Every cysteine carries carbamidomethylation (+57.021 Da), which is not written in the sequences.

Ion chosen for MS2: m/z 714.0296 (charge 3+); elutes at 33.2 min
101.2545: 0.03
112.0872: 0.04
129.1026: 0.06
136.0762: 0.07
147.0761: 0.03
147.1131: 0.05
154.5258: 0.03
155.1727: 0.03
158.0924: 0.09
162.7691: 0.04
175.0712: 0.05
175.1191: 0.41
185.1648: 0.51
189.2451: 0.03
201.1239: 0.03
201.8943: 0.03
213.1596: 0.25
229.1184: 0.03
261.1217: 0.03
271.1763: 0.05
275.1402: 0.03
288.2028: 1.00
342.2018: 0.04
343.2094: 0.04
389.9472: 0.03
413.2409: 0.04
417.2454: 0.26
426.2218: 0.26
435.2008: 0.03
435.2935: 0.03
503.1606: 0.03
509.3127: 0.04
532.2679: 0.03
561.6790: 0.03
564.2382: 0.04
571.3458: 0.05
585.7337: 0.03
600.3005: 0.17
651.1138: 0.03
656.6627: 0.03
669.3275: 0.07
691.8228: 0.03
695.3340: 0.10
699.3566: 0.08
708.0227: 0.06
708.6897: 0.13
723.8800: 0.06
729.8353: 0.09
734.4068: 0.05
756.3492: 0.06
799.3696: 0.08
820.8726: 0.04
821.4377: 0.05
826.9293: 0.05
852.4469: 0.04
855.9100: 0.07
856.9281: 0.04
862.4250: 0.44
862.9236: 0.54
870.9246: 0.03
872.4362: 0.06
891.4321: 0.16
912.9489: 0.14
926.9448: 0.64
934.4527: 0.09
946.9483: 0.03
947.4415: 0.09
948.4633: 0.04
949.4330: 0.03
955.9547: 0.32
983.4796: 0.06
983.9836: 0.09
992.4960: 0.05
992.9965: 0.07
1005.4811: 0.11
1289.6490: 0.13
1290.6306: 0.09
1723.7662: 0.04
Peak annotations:
175.12 → y1 +R
288.20 → y2 +I
417.25 → y3 +E
532.27 → y4 +D
695.33 → y5 +Y
426.22 → y6^2 +R
729.84 → y11^2
600.30 → y14^3 +AIR
213.16 → b2 +LV
342.20 → b3 +E
413.24 → b4 +A
1289.65 → b11
862.43 → b14^2 +RYD
926.94 → b15^2 +E
983.48 → b16^2 +I
158.09 → y1-NH3
271.18 → y2-NH3
949.43 → y7-NH3
799.37 → y12-NH3^2
855.91 → y13-NH3^2
891.43 → y14-NH3^2
955.95 → y15-NH3^2
1005.48 → y16-NH3^2
185.16 → a2
708.02 → precursor-H2O^3
201.12 → int. VE-CO
229.12 → int. VE
435.20 → int. DRY
564.24 → int. RYDE
112.09 → R-NH3 immonium
136.08 → Y immonium
862.92 → b14^2 13C
983.98 → b16^2 13C
Leading candidate: LVEAIRTNYNDRYDEIR
ID confidence: 99%
From protein: Large ribosomal subunit protein eL8 (RPL7A, P62424); Protein positions: 218-234; Organism: Homo sapiens; Measured neutral mass: 2139.067 Da

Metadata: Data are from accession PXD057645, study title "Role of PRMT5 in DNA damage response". The sample material stems from Homo sapiens. The sample: treatment: untreated. The sample was digested using trypsin. Tandem mass spectra were obtained on Orbitrap Exploris 240 by means of HCD fragmentation.